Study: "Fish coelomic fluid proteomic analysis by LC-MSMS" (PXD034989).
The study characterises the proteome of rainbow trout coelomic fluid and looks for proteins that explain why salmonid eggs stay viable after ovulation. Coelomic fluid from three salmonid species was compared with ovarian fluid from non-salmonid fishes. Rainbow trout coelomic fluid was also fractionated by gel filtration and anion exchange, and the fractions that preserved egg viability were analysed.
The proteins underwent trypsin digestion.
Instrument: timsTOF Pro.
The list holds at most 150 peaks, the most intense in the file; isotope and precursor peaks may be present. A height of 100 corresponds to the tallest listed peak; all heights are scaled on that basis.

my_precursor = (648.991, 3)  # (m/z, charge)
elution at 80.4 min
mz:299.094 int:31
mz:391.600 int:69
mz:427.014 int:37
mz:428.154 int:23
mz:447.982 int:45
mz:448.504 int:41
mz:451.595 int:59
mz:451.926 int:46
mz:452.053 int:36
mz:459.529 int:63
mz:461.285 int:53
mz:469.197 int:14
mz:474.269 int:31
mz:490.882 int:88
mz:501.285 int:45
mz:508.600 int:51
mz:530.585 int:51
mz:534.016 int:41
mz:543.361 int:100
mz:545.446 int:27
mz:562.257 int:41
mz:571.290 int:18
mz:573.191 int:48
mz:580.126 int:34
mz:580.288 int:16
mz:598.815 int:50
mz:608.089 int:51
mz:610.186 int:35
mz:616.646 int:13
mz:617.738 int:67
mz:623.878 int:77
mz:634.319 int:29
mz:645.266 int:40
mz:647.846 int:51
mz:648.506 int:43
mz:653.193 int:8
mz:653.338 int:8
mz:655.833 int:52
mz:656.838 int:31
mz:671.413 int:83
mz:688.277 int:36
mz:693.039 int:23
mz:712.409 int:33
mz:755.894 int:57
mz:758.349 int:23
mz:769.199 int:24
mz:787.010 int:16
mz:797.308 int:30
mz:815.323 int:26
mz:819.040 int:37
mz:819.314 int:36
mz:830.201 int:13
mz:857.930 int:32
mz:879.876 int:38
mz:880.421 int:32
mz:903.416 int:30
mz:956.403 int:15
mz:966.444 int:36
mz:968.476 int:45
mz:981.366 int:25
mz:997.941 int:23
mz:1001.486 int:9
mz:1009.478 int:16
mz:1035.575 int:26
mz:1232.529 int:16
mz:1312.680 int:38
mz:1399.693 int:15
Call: ETGFSLNDC[+57.0215]IHQILAAR, probability 99%
PTMs: carbamidomethylation on C9 | Chemical formula: C83H133N25O27S | Monoisotopic mass: 1943.9523 Da | Bond coverage: 8 of 16
Fragment ions:
543.361: y5+
671.413: y6+ +Q
461.285: y8++ +IH
598.815: y10++ +DC[+57.0215]
655.833: y11++ +N
755.894: y13++ +SL
857.930: y15++ +GF
758.349: b13++